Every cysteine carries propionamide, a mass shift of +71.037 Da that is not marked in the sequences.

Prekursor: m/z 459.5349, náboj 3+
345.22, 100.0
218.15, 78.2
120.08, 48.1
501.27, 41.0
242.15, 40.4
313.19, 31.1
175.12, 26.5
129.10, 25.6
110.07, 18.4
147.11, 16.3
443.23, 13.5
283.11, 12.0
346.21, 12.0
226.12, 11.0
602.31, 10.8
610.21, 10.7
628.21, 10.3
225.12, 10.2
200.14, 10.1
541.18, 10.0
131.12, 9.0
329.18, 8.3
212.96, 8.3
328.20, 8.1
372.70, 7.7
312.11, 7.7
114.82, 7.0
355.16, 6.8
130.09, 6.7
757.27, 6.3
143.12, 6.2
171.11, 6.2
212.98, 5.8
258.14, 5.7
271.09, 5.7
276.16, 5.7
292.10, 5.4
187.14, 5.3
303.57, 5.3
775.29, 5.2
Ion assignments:
m/z 120.08: imm. F
m/z 501.27: y4
m/z 129.10: y1-H2O
m/z 110.07: imm. H
m/z 147.11: y1
m/z 602.31: y5
m/z 610.21: b5-H2O
m/z 628.21: b5
m/z 541.18: b4
m/z 312.11: b2
m/z 355.16: int(PQE)
m/z 130.09: y1-NH3
m/z 757.27: b6-H2O
m/z 258.14: y2-H2O
m/z 271.09: b4(2+)
m/z 276.16: y2
m/z 775.29: b6
Best candidate: HCNDSFTPQEK
Confidence in the match: 0.99
Not ruled out: n/a
Formula: C57H85N17O21S
Theoretical neutral mass: 1375.5827 Da
Share of listed intensity explained: 36%
Backbone bonds with an ion: 7 of 10
Order taken from the database: H1-C2, N3-D4, P8-Q9

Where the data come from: The sample originates from Bos taurus. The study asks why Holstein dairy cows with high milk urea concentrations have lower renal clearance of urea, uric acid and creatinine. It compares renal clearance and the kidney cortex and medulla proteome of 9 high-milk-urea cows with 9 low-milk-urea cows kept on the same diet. Conditions of this sample: strain: German Holstein; material: kidney cortex and medulla; medium: total mixed ration, 15% crude protein. Digestion: trypsin. Acquired on Q Exactive HF.